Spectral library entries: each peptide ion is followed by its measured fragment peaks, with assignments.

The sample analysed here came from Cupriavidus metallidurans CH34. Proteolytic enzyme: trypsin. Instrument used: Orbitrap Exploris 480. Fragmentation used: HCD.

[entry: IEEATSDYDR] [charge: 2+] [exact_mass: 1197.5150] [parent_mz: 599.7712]
mass/charge & rel. int. & assignment \\
129.102 & 256 &  \\
147.113 & 176 &  \\
159.077 & 153 &  \\
175.119 & 613 & y1 \\
178.050 & 177 &  \\
201.087 & 209 &  \\
215.139 & 687 & a2 \\
243.134 & 395 & b2 \\
258.109 & 292 &  \\
272.162 & 231 &  \\
295.103 & 173 &  \\
313.112 & 140 &  \\
337.187 & 180 &  \\
341.144 & 176 &  \\
359.156 & 149 &  \\
365.180 & 159 &  \\
368.225 & 145 &  \\
382.209 & 146 &  \\
383.194 & 417 &  \\
385.256 & 553 &  \\
387.711 & 141 &  \\
391.145 & 222 &  \\
420.662 & 219 &  \\
434.660 & 185 &  \\
453.209 & 202 & y3 \\
454.230 & 192 &  \\
477.204 & 256 &  \\
487.213 & 166 &  \\
526.724 & 223 &  \\
535.728 & 381 &  \\
582.287 & 195 &  \\
590.766 & 277 &  \\
624.385 & 261 &  \\
655.271 & 235 & y5 \\
711.450 & 999 &  \\
723.455 & 157 &  \\
756.309 & 323 & y6 \\
827.353 & 279 & y7 \\
956.392 & 544 & y8 \\
1085.438 & 181 & y9 \\
$$$$
Confidence: 0.90

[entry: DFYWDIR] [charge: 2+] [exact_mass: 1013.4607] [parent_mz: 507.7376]
mass/charge & rel. int. & assignment \\
110.071 & 543 &  \\
120.081 & 761 & imm(F) \\
129.102 & 185 &  \\
130.086 & 101 &  \\
136.076 & 640 & imm(Y) \\
141.103 & 61 &  \\
143.118 & 73 &  \\
147.113 & 159 &  \\
157.133 & 67 &  \\
158.092 & 67 & y1-NH3 \\
167.081 & 62 &  \\
169.097 & 89 &  \\
169.134 & 69 &  \\
173.128 & 236 &  \\
175.087 & 81 &  \\
175.119 & 378 & y1 \\
185.165 & 655 &  \\
187.109 & 80 &  \\
187.144 & 999 &  \\
199.181 & 105 &  \\
201.123 & 160 &  \\
213.159 & 179 &  \\
215.138 & 313 &  \\
225.099 & 66 &  \\
235.107 & 614 & a2 \\
288.203 & 609 & y2 \\
321.157 & 64 &  \\
359.241 & 119 &  \\
363.189 & 60 &  \\
388.231 & 70 &  \\
403.230 & 103 & y3 \\
547.772 & 68 &  \\
585.276 & 88 &  \\
589.311 & 270 & y4 \\
647.308 & 140 &  \\
746.387 & 89 &  \\
752.372 & 279 & y5 \\
755.440 & 423 &  \\
892.508 & 79 &  \\
1007.507 & 101 &  \\
$$$$
Confidence: 0.99

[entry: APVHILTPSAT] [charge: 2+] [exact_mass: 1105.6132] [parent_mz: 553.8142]
mass/charge & rel. int. & assignment \\
120.065 & 999 & y1 \\
129.102 & 356 &  \\
136.063 & 158 &  \\
136.076 & 518 &  \\
141.064 & 187 & int. SA-H2O \\
141.103 & 218 & a2 \\
159.076 & 332 & int. SA \\
159.093 & 155 &  \\
167.082 & 310 & int. PS-H2O \\
169.097 & 203 & b2 \\
173.092 & 560 & y2-H2O \\
175.119 & 469 &  \\
183.149 & 417 &  \\
185.091 & 297 & int. PS \\
191.103 & 383 & y2 \\
238.120 & 225 &  \\
251.151 & 229 & int. HI \\
267.115 & 393 &  \\
305.812 & 138 &  \\
334.187 & 172 & int. PVH \\
357.179 & 267 & y4-H2O \\
375.185 & 269 & y4 \\
405.224 & 403 & b4 \\
406.235 & 162 &  \\
447.271 & 305 & int. PVHI \\
490.315 & 180 & a5 \\
518.306 & 520 & b5 \\
631.386 & 254 & b6 \\
658.376 & 163 &  \\
687.387 & 244 &  \\
709.336 & 181 &  \\
714.424 & 354 & b7-H2O \\
732.434 & 430 & b7 \\
745.401 & 168 &  \\
813.392 & 301 &  \\
832.444 & 237 &  \\
$$$$
Confidence: 0.99

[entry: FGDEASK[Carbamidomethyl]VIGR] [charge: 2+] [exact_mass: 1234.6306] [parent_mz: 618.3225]
mass/charge & rel. int. & assignment \\
129.101 & 129 &  \\
136.076 & 224 &  \\
147.113 & 169 &  \\
150.882 & 131 &  \\
157.133 & 190 &  \\
169.097 & 165 &  \\
173.056 & 165 & int. GD \\
175.119 & 722 & y1 \\
177.102 & 224 & a2 \\
186.124 & 123 &  \\
205.097 & 274 & b2 \\
229.452 & 127 &  \\
232.141 & 539 & y2 \\
245.076 & 233 & int. DE \\
304.162 & 187 &  \\
316.116 & 131 & int. DEA \\
320.123 & 549 & b3 \\
345.225 & 401 & y3 \\
394.244 & 335 & y7 2+ \\
444.292 & 399 & y4 \\
449.759 & 320 & y8-H2O 2+ \\
458.765 & 153 & y8 2+ \\
516.277 & 161 & y9 2+ \\
516.784 & 167 & y9 2+ M+1 \\
544.792 & 249 & y10 2+ \\
629.410 & 350 & y5 \\
716.442 & 999 & y6 \\
787.480 & 897 & y7 \\
916.521 & 357 & y8 \\
1031.548 & 300 & y9 \\
1088.562 & 497 & y10 \\
$$$$
Confidence: 0.90

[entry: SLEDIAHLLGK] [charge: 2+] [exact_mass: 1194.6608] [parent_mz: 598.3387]
mass/charge & rel. int. & assignment \\
129.102 & 96 & y1-H2O \\
130.086 & 55 & y1-NH3 \\
141.103 & 40 &  \\
143.118 & 61 &  \\
147.114 & 60 & y1 \\
149.385 & 43 &  \\
155.080 & 47 &  \\
159.091 & 46 &  \\
173.128 & 999 & a2 \\
175.119 & 45 &  \\
183.076 & 72 &  \\
186.124 & 50 & y2-H2O \\
201.086 & 46 &  \\
201.123 & 281 & b2 \\
204.134 & 162 & y2 \\
245.079 & 48 & int. ED \\
251.150 & 51 & int. HL \\
266.114 & 42 &  \\
317.218 & 59 & y3 \\
322.187 & 84 & int. IAH \\
330.171 & 44 & b3 \\
427.180 & 42 & b4-H2O \\
430.303 & 73 & y4 \\
435.270 & 71 & int. IAHL \\
437.215 & 41 & int. DIAH \\
445.194 & 44 & b4 \\
489.274 & 56 & y9-H2O 2+ \\
550.302 & 100 &  \\
566.254 & 74 &  \\
567.363 & 120 & y5 \\
638.402 & 112 & y6 \\
651.349 & 55 &  \\
679.339 & 112 &  \\
751.482 & 92 & y7 \\
792.419 & 49 &  \\
866.503 & 94 & y8 \\
867.521 & 49 &  \\
977.515 & 45 &  \\
978.545 & 42 & y9-NH3 \\
995.555 & 199 & y9 \\
$$$$
Confidence: 0.99